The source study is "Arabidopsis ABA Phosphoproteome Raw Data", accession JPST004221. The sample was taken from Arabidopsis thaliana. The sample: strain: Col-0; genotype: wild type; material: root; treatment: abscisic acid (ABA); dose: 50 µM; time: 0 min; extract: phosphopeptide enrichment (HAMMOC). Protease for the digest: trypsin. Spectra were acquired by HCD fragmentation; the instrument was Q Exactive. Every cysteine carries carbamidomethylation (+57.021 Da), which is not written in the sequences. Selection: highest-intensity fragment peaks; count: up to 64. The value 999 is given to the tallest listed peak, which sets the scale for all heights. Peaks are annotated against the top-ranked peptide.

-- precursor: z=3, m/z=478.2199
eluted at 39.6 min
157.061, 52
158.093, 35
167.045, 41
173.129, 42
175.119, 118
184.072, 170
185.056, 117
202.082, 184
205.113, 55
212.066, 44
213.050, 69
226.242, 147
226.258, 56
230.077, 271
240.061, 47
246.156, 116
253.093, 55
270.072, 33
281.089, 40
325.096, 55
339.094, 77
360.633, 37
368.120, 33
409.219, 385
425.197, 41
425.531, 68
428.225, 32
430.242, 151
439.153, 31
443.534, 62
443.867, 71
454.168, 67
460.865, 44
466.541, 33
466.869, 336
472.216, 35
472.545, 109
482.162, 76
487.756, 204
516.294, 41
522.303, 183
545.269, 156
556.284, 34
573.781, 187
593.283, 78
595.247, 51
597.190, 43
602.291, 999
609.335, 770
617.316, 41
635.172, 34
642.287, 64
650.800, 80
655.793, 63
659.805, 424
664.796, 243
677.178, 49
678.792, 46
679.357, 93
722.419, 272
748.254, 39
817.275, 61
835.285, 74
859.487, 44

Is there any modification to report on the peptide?
Modified: yes (deamidation on N5).

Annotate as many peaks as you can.
602.291: y11++ | 609.335: y5 | 659.805: y12++ | 409.219: y3 | 722.419: y6 | 230.077: b2 | 487.756: y8++ | 573.781: y10++ | 202.082: a2 | 522.303: y4 | 545.269: y9++ | 430.242: y7++ | 175.119: y1 | 246.156: y2 | 472.545: prec-NH3+++ | 650.800: y12-H2O++ | 593.283: y11-H2O++ | 213.050: b2-NH3 | 253.093: int DH | 205.113: y3++ | 212.066: b2-H2O | 472.216: prec-H2O+++ | 158.093: y1-NH3 | 270.072: b3-NH3 | 368.120: int N(+0.98)DH

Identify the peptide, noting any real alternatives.
- NDGGN(+0.98)DHISLYAR (confidence 0.99)

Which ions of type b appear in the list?
b2.

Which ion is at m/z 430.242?
At m/z 430.242: y7++, corresponding to the last 7 residues (HISLYAR), charge 2+.